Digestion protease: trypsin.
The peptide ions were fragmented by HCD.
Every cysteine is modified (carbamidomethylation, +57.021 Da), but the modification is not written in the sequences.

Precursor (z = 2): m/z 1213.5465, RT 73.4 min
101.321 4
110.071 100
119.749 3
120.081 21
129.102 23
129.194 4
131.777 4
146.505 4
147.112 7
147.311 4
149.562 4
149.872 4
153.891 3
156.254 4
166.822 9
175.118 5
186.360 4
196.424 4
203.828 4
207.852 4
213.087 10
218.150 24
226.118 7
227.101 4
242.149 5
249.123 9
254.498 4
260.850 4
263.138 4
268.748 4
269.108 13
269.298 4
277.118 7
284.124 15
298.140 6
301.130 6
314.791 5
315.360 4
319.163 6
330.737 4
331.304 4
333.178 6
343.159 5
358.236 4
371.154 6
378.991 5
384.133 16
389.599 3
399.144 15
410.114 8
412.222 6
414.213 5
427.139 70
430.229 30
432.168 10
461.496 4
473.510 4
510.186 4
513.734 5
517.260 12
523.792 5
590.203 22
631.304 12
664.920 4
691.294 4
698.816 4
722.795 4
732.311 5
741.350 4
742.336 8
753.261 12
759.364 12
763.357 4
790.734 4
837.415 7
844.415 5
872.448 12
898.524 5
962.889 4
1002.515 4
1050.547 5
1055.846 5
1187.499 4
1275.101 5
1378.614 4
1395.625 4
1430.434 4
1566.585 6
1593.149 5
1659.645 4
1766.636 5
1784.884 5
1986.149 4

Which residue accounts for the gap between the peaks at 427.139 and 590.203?
A difference of 163.064 is observed; it matches tyrosine (Y), residue mass 163.063.

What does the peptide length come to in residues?
Residues: 20.

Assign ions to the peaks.
y(1) 147.112 | y(2) 218.150 | y(3) 333.178 | y(4) 430.229 | y(5) 517.260 | y(6) 631.304 | y(7) 759.364 | y(8) 872.448 | y(15)^2 837.415 | b(3) 427.139 | b(4) 590.203 | b(5) 753.261 | y(1)-H2O 129.102 | y(4)-H2O 412.222 | y(7)-H2O 741.350 | y(7)-NH3 742.336 | a(3) 399.144 | internal PD 213.087 | internal LQ 242.149 | internal MH 269.108 | internal PDA 284.124 | internal HY 301.130 | internal SPDA 371.154 | internal MHY 432.168 | Imm-H 110.071

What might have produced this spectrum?
[+43.0058]-DMHYYQSCLEAILQNSPDAK, probability 0.99

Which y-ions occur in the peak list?
y1, y2, y3, y4, y5, y6, y7, y8 and y15.